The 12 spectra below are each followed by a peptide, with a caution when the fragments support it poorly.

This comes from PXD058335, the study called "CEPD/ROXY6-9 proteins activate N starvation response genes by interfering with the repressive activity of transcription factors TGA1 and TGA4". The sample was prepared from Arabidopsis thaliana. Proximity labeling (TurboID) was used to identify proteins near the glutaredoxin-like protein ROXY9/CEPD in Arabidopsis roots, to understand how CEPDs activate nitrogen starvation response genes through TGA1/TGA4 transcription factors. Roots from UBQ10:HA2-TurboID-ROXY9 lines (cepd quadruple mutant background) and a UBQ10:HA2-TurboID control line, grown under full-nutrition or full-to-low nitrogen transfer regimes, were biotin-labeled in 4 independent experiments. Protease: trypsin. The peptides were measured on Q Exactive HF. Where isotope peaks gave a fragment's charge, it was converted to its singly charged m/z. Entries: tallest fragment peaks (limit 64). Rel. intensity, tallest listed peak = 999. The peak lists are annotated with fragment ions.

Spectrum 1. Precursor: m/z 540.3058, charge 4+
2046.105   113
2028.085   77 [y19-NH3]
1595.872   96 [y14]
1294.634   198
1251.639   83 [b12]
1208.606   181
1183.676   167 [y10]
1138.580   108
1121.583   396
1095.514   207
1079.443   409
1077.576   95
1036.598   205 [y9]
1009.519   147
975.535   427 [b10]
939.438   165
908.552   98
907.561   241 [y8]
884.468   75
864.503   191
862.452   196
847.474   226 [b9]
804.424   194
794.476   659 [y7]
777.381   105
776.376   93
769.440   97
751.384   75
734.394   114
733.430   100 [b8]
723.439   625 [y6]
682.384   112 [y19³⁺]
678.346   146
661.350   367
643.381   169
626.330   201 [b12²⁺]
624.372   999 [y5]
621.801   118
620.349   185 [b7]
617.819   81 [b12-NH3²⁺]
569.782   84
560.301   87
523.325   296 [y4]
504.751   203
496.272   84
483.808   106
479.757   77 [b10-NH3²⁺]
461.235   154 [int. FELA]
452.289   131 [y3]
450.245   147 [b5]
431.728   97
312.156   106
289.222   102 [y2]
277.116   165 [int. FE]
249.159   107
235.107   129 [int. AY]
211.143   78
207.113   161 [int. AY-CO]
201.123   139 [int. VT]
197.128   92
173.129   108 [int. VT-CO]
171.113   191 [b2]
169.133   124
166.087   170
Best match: LGAAHLGLNQFELAVTAYK[Methyl]K
Estimated confidence: likely
Alternative assignments: LGAAHLGLNQFELAVTAYKK[Methyl] (unlikely)
The doubt is over which residue is modified.
Precursor neutral mass: 2157.194 Da

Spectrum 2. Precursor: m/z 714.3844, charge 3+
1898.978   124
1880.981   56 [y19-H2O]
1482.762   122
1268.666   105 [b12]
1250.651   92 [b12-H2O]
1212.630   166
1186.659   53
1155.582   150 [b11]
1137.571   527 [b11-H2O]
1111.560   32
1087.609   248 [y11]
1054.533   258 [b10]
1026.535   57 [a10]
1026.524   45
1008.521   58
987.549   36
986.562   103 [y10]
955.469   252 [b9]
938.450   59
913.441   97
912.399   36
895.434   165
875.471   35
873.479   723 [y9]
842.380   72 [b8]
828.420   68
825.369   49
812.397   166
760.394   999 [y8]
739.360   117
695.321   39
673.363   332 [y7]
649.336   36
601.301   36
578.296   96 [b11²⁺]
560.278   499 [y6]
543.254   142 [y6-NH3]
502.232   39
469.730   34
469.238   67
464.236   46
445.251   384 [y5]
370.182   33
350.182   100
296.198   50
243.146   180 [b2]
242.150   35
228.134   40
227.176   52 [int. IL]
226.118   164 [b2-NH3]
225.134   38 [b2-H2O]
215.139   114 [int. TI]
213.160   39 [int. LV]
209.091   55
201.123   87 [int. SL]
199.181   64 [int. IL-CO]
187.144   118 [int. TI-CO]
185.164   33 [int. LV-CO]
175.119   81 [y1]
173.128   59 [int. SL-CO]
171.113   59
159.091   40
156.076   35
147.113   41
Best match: NKPPSC[Propionamide]GSLVTILSLDGGGVR
Estimated confidence: likely
Precursor neutral mass: 2140.131 Da

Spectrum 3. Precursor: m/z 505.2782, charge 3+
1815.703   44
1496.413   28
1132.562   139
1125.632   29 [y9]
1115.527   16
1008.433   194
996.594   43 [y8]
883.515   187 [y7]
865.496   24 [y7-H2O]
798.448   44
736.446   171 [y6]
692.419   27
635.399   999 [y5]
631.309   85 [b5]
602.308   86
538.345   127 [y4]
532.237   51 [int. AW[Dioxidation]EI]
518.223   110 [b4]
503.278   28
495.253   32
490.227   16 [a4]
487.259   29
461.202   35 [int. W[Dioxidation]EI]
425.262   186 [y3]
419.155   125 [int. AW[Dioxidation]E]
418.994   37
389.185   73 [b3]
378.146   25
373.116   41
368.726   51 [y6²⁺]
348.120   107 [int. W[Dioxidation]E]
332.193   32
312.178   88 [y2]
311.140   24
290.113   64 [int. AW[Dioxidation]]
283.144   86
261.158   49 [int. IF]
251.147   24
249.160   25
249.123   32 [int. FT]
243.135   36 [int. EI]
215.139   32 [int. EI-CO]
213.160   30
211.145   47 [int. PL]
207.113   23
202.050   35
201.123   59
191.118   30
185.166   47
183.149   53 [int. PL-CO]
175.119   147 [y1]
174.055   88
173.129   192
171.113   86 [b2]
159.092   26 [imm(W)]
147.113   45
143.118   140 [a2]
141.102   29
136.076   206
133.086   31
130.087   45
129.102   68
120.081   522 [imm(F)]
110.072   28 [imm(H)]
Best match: VAW[Dioxidation]EIFTPLLHR
Estimated confidence: probable
Error: +2.6 ppm
Precursor neutral mass: 1512.813 Da

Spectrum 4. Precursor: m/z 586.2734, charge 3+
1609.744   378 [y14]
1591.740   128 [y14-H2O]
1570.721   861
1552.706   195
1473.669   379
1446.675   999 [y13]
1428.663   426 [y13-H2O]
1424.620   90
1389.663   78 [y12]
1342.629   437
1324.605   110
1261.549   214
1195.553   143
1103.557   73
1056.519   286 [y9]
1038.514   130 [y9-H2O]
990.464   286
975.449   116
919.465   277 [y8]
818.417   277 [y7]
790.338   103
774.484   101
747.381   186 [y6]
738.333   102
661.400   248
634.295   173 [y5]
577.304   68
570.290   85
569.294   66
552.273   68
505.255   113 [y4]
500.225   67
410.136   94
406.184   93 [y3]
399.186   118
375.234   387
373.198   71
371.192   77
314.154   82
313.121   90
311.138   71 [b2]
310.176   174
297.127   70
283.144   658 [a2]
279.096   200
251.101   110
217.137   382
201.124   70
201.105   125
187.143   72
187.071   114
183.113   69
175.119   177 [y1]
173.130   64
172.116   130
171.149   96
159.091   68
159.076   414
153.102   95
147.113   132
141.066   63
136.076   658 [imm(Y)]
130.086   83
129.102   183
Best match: FYGGFEHTALEVAC[Carbamidomethyl]R
Estimated confidence: probable
Error: -3.1 ppm
Precursor neutral mass: 1755.798 Da

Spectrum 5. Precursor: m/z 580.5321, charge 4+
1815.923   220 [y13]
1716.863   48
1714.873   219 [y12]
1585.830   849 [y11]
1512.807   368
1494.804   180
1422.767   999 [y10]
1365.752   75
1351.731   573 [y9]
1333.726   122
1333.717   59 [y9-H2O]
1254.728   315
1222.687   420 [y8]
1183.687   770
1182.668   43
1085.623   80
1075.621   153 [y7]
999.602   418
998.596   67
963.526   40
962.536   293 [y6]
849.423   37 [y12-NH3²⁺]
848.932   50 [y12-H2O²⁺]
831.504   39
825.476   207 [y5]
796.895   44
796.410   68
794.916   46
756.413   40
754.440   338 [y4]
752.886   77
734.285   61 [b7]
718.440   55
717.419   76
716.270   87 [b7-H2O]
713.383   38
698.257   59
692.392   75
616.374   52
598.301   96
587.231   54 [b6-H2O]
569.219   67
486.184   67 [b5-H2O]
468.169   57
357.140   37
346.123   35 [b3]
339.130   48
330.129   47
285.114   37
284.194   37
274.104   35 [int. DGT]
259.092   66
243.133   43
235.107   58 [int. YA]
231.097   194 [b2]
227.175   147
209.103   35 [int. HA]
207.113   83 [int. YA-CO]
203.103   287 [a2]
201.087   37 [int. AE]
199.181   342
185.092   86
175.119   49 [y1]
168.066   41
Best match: TEDGTTEYAEFLHAPK[Biotin]KR
Estimated confidence: possible
Alternative assignments: TEDGTTEYAEFLHAPKK[Biotin]R (unlikely)
The doubt is over which residue is modified.
Precursor neutral mass: 2318.099 Da

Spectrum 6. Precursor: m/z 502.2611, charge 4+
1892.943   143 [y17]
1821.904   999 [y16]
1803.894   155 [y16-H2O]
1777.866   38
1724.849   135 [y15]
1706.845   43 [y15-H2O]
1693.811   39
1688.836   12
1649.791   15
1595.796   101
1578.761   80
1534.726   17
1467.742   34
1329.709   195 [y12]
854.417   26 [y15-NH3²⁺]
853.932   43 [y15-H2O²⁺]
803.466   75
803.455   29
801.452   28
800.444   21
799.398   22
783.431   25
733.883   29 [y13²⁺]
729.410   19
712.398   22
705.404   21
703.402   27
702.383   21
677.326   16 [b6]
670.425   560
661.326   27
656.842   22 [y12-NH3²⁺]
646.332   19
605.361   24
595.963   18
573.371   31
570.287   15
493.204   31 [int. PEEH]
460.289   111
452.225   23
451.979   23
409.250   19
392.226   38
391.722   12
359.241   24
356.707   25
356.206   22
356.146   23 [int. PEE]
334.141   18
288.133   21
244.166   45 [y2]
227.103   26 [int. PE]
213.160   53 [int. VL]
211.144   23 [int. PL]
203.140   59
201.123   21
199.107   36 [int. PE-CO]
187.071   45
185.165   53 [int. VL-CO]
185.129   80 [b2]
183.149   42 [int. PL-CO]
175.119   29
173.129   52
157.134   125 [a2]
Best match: IAPEEHPVLLTEAPLNPK with a calcium ion in place of two protons (+37.947 Da) (unlocalised)
Estimated confidence: possible
Precursor neutral mass: 2005.015 Da

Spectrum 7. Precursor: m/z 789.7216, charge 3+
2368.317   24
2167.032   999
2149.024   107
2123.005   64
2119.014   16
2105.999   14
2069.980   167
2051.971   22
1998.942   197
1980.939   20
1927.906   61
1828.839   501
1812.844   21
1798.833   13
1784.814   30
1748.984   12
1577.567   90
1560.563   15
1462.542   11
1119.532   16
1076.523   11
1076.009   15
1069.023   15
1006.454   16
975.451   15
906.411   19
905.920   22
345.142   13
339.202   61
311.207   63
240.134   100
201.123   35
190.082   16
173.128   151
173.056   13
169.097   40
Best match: unknown
Precursor neutral mass: 2366.143 Da

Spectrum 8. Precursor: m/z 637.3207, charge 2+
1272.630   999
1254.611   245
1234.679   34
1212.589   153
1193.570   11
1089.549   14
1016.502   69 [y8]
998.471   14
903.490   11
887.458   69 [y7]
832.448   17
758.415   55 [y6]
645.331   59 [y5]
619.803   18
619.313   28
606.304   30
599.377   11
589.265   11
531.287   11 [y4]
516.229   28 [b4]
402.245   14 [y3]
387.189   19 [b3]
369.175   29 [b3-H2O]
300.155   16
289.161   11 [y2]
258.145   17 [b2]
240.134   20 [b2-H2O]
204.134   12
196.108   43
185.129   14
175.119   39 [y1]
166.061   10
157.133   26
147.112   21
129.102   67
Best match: [Formyl]-TKEEINELNR
Estimated confidence: likely
Alternative assignments: T[Formyl]KEEINELNR (unlikely)
The doubt is over which residue is modified.
Precursor neutral mass: 1272.627 Da

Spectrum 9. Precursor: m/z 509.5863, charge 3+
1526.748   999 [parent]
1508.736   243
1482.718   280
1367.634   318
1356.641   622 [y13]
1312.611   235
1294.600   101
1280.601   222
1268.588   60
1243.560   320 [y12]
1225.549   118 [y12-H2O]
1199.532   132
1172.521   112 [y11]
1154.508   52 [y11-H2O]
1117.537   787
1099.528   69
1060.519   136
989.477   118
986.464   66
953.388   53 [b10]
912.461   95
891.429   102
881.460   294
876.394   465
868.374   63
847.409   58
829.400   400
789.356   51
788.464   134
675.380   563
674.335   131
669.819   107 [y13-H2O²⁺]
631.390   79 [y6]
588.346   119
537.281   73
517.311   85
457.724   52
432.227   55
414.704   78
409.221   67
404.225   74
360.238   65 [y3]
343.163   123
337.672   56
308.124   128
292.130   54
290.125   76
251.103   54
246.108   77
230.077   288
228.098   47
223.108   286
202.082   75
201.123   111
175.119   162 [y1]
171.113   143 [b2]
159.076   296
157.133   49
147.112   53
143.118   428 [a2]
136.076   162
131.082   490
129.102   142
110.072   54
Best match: GILAADESTGTIGKR and a calcium ion in place of two protons (+37.947 Da), position not fixed by the fragments
Estimated confidence: probable
Precursor neutral mass: 1525.737 Da

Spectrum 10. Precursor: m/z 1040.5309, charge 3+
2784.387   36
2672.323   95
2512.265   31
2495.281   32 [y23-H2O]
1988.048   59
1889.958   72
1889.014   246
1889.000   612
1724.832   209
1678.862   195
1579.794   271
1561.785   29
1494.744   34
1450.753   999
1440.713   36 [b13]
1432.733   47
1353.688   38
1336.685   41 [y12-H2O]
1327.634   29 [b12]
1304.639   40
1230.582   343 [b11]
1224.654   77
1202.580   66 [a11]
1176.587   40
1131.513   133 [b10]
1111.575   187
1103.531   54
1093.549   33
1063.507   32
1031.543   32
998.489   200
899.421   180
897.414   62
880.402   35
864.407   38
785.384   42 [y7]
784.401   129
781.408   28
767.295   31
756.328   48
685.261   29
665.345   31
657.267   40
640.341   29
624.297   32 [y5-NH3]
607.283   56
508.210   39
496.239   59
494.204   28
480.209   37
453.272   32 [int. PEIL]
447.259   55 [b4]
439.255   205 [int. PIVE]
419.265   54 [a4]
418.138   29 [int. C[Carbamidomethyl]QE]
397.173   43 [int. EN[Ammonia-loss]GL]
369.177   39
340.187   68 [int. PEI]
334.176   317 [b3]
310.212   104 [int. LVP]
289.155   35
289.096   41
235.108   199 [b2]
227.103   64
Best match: YAVIC[Carbamidomethyl]QEN[Ammonia-loss]GLVPIVEPEILVDGSHDIEK
Estimated confidence: unlikely
Alternative assignments: YAVIC[Carbamidomethyl]Q[Ammonia-loss]ENGLVPIVEPEILVDGSHDIEK (unlikely)
The doubt is over which residue is modified.
Precursor neutral mass: 3118.571 Da

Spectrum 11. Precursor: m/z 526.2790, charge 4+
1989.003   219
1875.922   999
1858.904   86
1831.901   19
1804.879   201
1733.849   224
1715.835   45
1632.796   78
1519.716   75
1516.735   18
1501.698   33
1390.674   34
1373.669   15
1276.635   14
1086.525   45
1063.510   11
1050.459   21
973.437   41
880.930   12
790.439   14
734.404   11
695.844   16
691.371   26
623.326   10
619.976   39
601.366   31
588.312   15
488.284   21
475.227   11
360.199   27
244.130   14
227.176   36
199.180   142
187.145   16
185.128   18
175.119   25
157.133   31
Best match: none found
Precursor neutral mass: 2101.087 Da

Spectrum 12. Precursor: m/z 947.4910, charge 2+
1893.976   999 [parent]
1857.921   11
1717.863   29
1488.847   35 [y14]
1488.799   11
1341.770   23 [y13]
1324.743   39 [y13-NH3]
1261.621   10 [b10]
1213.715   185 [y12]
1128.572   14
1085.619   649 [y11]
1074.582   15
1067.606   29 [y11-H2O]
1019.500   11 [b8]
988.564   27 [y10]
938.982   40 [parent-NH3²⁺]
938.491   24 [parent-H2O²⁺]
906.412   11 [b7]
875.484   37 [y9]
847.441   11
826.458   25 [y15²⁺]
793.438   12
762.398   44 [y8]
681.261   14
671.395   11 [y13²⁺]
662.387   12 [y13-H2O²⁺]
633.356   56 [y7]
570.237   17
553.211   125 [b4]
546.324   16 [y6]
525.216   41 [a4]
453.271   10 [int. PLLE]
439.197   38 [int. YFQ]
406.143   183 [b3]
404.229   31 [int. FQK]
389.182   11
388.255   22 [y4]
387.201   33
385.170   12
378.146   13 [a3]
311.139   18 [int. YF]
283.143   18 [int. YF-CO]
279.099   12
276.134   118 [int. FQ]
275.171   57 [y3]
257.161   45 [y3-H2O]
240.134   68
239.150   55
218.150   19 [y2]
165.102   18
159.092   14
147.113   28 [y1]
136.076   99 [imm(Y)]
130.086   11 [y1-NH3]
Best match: C[Pyro-carbamidomethyl]VYFQKPLLESGTLGAK
Estimated confidence: likely
Precursor neutral mass: 1892.967 Da